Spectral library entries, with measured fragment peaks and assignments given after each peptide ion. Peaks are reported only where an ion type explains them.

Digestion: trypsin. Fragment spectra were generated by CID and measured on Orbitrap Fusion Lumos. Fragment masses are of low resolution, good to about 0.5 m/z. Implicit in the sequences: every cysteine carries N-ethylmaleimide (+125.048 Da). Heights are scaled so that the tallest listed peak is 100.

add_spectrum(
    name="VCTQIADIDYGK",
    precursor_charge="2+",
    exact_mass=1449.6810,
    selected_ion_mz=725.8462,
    peakList=[(781.17,100,"y7"),(1123.47,81,"y10"),(716.48,50,"precursor-H2O++"),(894.44,42,"y8"),(669.98,42,"b5"),(553.09,37,"y10-H2O++"),(710.14,28,"y6"),(562.09,28,"y10++"),(482.04,26,"y4"),(1247.47,21,"b10"),(741.14,15,"b6"),(969.36,15,"b8"),(328.12,15,"b2"),(1084.49,13,"b9"),(856.07,12,"b7"),(595.10,10,"y5")]
)
Est. probability: 0.99

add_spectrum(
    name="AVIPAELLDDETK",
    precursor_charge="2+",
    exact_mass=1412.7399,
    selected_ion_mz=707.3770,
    peakList=[(1130.47,100,"y10"),(565.59,84,"y10++"),(622.11,31,"y11++"),(284.19,10,"b3"),(720.07,4,"y6"),(1243.48,4,"y11"),(833.23,4,"y7"),(694.16,4,"b7"),(807.30,4,"b8"),(922.32,4,"b9"),(1239.48,3,"a12"),(945.29,3,"y8-NH3"),(1131.49,3,"y10 isotope")]
)
Est. probability: 0.99

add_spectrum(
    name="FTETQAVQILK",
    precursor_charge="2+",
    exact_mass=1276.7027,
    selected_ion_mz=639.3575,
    peakList=[(630.08,100,"precursor-H2O++"),(501.29,68,"y4"),(1029.44,58,"y9"),(1131.43,45,"b10"),(671.21,42,"y6"),(799.45,38,"y7"),(900.25,28,"y8"),(607.11,27,"b5"),(600.20,26,"y5"),(1018.21,18,"b9"),(905.21,16,"b8"),(373.12,16,"y3"),(1113.48,12,"b10-H2O or y10-NH3"),(260.12,10,"y2"),(249.16,10,"b2")]
)
Est. probability: 0.99

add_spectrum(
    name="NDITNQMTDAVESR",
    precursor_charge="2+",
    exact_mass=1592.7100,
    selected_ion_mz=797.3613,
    peakList=[(908.18,100,"y8"),(1251.53,92,"y11"),(391.11,74,"y3"),(788.19,64,"precursor-H2O++"),(1150.57,64,"y10"),(777.14,62,"y7"),(343.13,55,"b3"),(1203.52,53,"b11"),(676.14,51,"y6"),(490.14,27,"y4"),(1036.17,26,"y9"),(1332.56,25,"b12"),(444.18,21,"b4"),(686.01,18,"b6"),(817.39,18,"b7"),(262.22,17,"y2"),(373.17,16,"y3-H2O"),(1185.47,16,"b11-H2O"),(1033.18,14,"b9"),(1104.50,13,"b10"),(918.21,11,"b8"),(426.01,11,"b4-H2O")]
)
Est. probability: 0.99

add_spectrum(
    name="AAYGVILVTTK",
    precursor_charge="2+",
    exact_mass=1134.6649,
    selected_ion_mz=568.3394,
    peakList=[(497.18,100,"y9++"),(674.25,100,"y6"),(448.16,84,"y4"),(462.08,83,"b5"),(559.28,79,"precursor-H2O++"),(787.30,66,"b8"),(688.14,61,"b7"),(349.15,52,"y3"),(830.28,35,"y8"),(993.46,29,"y9"),(575.11,25,"b6"),(561.08,18,"y5"),(363.16,14,"b4"),(306.15,12,"b3"),(689.17,10,"b7 isotope"),(248.11,9,"y2"),(449.17,9,"y4 isotope")]
)
Est. probability: 0.99

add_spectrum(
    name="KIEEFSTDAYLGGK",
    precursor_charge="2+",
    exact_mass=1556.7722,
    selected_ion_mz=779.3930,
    peakList=[(1316.55,100,"y12"),(911.25,79,"y9"),(1058.43,68,"y10"),(950.24,54,"b8"),(734.15,44,"b6"),(608.23,42,"y6"),(770.23,41,"precursor-H2O++"),(511.13,41,"b9++"),(1429.59,39,"y13"),(1297.53,28,"b11"),(354.06,25,"b3-NH3"),(715.28,23,"y13++"),(723.12,23,"y7"),(647.11,17,"b5"),(374.12,17,"y4")]
)
Est. probability: 0.99